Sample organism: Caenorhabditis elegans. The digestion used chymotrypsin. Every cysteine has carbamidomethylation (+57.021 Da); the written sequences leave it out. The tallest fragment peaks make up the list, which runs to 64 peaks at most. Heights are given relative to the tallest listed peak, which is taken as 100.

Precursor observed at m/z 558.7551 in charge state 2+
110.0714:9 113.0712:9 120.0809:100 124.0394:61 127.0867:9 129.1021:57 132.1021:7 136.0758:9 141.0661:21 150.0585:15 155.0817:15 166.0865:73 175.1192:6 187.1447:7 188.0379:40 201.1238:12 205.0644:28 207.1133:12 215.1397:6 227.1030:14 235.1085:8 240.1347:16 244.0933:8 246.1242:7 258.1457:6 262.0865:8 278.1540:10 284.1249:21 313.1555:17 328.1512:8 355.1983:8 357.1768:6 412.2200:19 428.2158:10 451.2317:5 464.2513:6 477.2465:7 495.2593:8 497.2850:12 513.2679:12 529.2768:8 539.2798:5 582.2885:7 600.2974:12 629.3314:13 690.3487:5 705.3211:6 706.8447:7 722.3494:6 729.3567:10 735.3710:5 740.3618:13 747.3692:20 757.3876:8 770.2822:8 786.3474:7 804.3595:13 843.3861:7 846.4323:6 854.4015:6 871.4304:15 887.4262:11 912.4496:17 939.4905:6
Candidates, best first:
  GM(ox)GPEKTSFF: confident
Elemental formula: C50H73N11O16S
Error: -0.1 ppm
Share of listed intensity explained: 42%
From protein: Large ribosomal subunit protein uL10 (rplp-0, Q93572)
Protein positions: 129-138
Species: Caenorhabditis elegans
Peptide ends: one end was not made by the enzyme
Order taken from the database: G1-M2, P4-E5, K6-S8
Fragment ions: [(120.08, "immonium F"), (141.07, "b2-CH4SO"), (166.09, "y1"), (205.06, "b2"), (262.09, "b3"), (284.12, "GPE internal"), (313.16, "y2"), (355.20, "PEK internal"), (412.22, "GPEK internal"), (428.22, "y7 2+"), (464.25, "KTSF internal"), (629.33, "y5"), (690.35, "PEKTSF internal"), (740.36, "y6-H2O"), (786.35, "b8-H2O"), (804.36, "b8"), (887.43, "b9-CH4SO"), (912.45, "y8")]